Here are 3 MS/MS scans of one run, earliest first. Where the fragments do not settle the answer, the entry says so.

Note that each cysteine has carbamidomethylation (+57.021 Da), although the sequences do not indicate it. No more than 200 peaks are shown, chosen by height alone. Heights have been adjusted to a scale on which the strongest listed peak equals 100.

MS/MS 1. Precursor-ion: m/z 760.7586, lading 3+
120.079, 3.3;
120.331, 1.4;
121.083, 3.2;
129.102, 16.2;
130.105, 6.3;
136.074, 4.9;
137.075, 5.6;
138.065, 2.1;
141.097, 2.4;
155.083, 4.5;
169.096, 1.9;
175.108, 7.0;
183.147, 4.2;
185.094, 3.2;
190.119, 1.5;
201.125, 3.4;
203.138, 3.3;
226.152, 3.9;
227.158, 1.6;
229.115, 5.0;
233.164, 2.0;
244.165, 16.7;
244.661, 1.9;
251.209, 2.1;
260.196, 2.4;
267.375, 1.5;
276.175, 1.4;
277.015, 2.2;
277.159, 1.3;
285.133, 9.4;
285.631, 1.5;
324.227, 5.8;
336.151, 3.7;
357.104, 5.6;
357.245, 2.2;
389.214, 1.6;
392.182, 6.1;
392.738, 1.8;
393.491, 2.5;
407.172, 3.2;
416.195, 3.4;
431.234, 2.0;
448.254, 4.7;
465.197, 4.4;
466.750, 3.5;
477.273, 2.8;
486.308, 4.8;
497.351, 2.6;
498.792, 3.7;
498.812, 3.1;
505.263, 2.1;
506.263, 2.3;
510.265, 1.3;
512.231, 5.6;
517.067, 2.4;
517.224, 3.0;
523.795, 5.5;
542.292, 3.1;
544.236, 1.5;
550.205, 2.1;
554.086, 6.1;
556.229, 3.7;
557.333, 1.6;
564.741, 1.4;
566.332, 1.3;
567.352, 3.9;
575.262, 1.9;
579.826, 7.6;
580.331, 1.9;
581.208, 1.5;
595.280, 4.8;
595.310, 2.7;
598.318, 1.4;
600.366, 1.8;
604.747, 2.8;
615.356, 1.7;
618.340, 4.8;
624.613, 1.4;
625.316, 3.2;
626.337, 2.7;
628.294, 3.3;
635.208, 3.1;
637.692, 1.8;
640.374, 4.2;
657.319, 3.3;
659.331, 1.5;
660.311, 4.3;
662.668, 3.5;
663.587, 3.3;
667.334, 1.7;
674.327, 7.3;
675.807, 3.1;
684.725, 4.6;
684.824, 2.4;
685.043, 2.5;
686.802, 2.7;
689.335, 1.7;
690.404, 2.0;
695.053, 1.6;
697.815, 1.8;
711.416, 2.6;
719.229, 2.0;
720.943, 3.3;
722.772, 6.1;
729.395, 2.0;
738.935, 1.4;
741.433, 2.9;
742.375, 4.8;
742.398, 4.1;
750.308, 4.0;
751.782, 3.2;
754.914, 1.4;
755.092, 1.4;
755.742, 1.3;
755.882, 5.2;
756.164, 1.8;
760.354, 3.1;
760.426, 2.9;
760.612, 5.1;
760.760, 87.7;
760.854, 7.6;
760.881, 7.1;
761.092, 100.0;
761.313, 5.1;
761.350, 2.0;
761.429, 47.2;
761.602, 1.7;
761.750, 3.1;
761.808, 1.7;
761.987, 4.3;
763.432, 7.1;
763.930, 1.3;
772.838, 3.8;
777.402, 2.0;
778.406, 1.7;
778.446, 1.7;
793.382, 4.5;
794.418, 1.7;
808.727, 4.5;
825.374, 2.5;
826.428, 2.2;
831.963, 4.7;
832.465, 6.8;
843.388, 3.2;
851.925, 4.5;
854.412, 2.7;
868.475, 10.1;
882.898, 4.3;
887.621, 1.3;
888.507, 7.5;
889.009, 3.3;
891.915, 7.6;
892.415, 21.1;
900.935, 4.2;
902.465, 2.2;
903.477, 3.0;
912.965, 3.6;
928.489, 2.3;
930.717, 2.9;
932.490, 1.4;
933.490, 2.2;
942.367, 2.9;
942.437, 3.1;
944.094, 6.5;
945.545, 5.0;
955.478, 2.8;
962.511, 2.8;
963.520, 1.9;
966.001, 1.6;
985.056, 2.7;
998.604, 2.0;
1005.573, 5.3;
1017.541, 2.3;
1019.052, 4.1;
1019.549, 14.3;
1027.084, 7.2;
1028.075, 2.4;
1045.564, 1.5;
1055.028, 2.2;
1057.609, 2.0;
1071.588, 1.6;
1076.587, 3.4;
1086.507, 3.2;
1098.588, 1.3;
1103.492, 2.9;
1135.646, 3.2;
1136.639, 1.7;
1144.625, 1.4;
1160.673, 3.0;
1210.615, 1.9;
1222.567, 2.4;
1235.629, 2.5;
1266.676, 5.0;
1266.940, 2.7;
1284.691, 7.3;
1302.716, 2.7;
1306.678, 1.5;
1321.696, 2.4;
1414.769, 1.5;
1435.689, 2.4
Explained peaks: prec^3+i at 761.092 | prec^3 at 760.760 | prec^3+2i at 761.429 | y2 at 244.165 | y1-18 at 129.102 | y8 at 868.475 | y16^2 at 888.507 | b11 at 1284.691 | y14^2 at 763.432 | y15^2+i at 832.465 | b3 at 392.182 | int PGEEV at 512.231 | b2 at 229.115 | b11-18 at 1266.676 | Y immonium at 136.074 | b5 at 618.340 | y15^2 at 831.963 | y18^3 at 684.725 | b18^2 at 1019.052 | y2-18 at 226.152 | y5-18 at 567.352 | y9^2 at 498.792 | b16^2 at 912.965 | a2 at 201.125 | F immonium at 120.079 | y16^2+i at 889.009 | int PGEEVI at 625.316 | a4 at 477.273 | b17^2 at 962.511 | y3 at 357.245 | b7 at 902.465 | b4 at 505.263 | y14-17^2 at 754.914 | prec-17^3 at 755.092 | y14^2+i at 763.930 | b9 at 1098.588
Rank 1: DLYLIHFPVSVKPGEEVIPK, very strong
Formula: C109H170N24O29 | Cleavage: one end was not made by the enzyme

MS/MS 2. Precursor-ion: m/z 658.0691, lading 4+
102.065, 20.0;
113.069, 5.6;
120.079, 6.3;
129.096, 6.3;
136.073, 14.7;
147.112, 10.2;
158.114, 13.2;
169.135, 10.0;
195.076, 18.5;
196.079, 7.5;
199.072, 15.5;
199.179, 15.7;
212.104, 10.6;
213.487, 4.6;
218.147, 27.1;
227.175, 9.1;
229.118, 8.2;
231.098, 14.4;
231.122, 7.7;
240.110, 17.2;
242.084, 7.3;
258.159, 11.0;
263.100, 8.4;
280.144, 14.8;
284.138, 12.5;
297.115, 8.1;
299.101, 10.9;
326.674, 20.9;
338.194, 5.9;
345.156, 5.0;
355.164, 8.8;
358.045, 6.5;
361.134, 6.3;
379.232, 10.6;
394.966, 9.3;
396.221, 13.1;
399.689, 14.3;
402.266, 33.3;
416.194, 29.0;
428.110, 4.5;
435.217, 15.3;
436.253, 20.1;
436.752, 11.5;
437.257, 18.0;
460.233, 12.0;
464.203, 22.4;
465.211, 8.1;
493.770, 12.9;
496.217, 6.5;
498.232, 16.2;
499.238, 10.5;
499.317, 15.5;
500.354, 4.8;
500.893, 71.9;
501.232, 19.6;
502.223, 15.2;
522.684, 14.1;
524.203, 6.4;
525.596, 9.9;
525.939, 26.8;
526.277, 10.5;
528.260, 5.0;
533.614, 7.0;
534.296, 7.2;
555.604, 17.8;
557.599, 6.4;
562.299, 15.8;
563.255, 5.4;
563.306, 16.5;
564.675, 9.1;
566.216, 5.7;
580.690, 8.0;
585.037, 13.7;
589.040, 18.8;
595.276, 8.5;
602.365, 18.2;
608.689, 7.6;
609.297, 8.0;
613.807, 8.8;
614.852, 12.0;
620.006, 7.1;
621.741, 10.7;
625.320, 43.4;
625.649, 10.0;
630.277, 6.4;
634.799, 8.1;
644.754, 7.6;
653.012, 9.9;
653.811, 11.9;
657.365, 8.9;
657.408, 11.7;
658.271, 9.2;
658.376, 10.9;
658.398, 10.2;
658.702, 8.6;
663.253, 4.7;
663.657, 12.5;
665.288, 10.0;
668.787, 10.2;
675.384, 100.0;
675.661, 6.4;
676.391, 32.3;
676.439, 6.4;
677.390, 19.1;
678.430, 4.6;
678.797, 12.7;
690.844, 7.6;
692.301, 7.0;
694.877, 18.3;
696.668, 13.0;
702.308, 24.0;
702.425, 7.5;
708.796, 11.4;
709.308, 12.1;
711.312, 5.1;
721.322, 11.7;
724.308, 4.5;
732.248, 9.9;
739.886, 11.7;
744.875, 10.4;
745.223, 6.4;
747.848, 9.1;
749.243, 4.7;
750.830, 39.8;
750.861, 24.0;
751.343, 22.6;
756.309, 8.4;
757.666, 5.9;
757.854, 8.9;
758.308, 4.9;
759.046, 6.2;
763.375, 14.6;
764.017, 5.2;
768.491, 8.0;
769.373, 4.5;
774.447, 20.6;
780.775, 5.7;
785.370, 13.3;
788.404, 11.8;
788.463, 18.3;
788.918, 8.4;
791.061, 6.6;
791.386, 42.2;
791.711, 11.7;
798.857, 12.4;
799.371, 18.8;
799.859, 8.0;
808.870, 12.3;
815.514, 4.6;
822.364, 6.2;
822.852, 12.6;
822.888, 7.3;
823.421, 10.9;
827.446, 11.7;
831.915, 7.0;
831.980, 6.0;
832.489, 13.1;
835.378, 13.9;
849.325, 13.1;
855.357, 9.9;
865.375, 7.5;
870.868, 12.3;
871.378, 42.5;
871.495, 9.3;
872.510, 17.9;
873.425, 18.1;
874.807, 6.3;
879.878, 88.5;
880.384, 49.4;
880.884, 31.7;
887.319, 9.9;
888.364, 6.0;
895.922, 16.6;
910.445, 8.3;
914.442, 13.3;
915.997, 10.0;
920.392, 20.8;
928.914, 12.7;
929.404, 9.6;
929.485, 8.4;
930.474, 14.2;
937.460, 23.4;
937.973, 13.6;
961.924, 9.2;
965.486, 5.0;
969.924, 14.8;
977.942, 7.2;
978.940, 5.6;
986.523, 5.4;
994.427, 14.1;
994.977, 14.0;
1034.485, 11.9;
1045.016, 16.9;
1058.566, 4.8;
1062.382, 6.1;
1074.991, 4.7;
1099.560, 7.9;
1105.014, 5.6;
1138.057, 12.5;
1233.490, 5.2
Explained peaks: y6 at 675.384 | y4 at 402.266 | y6+i at 676.391 | y2 at 218.147 | y17^2 at 937.460 | y7 at 774.447 | y8^2 at 436.253 | y6+2i at 677.390 | y5 at 562.299 | a2 at 231.098 | y18^2 at 994.977 | y9^2 at 493.770 | prec-17^4 at 653.811 | y14^2 at 788.404 | y13^2 at 739.886 | y8^2+i at 436.752 | y15-17^2 at 823.421 | y1 at 147.112 | y8 at 871.495 | b6 at 756.309 | y15^2 at 831.915 | b4-18 at 524.203 | y6^2 at 338.194 | y9 at 986.523
Rank 1: EEPWVDPNSPVLLEDPVLCALAK with a calcium ion in place of two protons (+37.947 Da); the site is not settled, strong

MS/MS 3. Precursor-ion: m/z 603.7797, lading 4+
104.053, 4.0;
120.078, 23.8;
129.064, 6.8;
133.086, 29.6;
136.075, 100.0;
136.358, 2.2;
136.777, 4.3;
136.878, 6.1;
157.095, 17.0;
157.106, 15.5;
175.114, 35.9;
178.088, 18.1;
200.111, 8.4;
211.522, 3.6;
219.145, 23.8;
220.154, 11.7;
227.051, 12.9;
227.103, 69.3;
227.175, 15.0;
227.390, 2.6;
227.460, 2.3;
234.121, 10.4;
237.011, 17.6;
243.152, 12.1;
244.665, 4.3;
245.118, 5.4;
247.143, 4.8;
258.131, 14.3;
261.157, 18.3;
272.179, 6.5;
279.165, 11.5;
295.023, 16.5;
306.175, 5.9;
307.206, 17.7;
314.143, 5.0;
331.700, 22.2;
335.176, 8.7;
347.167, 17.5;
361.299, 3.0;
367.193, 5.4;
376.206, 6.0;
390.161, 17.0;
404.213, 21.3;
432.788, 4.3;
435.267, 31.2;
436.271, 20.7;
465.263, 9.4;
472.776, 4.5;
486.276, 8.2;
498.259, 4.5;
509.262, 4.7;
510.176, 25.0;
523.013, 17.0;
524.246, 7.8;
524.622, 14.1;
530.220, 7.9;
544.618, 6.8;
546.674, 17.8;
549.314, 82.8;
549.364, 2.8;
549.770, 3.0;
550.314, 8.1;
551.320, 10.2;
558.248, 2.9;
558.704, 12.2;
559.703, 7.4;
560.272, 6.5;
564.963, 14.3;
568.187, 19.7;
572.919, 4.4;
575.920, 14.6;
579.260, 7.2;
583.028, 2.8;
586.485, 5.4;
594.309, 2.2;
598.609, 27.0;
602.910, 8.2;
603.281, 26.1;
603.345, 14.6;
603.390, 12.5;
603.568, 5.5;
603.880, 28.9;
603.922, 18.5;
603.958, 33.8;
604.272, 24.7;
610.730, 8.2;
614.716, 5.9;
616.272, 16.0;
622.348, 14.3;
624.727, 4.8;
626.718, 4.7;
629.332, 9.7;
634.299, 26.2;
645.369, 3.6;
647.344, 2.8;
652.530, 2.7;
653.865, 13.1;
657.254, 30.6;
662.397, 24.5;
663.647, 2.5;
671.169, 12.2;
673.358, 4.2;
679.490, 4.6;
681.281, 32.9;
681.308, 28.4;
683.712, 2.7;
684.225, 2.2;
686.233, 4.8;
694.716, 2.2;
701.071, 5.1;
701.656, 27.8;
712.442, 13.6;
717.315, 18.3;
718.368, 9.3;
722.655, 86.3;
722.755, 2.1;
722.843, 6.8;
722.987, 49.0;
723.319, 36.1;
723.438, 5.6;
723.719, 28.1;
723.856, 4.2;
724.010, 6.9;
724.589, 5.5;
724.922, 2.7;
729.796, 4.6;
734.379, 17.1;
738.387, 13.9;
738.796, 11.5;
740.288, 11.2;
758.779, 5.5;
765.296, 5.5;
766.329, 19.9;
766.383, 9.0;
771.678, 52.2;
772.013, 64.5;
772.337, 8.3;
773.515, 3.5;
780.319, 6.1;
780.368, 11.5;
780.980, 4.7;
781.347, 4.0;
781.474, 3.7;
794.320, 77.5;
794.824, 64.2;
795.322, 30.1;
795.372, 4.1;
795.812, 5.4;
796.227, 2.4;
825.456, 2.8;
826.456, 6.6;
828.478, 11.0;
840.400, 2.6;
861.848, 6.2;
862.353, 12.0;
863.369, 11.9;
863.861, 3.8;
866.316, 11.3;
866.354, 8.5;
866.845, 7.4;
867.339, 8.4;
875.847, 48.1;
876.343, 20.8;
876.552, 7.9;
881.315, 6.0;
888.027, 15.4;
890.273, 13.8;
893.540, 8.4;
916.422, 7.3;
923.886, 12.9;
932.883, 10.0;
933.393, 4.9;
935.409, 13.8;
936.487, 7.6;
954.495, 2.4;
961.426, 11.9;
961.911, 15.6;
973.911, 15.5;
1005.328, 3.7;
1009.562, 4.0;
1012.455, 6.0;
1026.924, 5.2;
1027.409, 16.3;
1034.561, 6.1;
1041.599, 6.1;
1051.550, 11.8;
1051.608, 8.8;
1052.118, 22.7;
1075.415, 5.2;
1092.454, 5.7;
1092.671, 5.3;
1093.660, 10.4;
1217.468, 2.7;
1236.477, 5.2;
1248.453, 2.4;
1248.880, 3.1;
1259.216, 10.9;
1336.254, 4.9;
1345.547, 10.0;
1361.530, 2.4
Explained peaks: Y immonium at 136.075 | y4 at 549.314 | y3 at 435.267 | y5 at 662.397 | F immonium at 120.078 | a2 at 219.145 | y5^2 at 331.700 | y1-18 at 157.106 | y15^2 at 961.426 | y8 at 1051.550 | y12^2 at 780.368 | y4+i at 550.314 | y7-18 at 936.487 | y16^2 at 1026.924 | b2 at 247.143 | M immonium at 104.053 | y5-17 at 645.369 | y6 at 825.456 | b10 at 1248.453 | y7 at 954.495 | b11 at 1361.530
Rank 1: VFIMDSCDELIPEYLNFIR plus a potassium ion in place of a proton (+37.956 Da), site not determined, weak

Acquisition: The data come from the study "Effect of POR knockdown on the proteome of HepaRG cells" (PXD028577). Sample origin: Homo sapiens. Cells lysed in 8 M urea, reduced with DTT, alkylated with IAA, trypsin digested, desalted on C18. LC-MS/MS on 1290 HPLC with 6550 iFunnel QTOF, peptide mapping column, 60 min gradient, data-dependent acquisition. Experimental condition: strain: HepaRG; material: differentiated HepaRG cells. Proteins were proteolysed with trypsin. The experiment used 6550 iFunnel Q-TOF LC/MS as its mass spectrometer.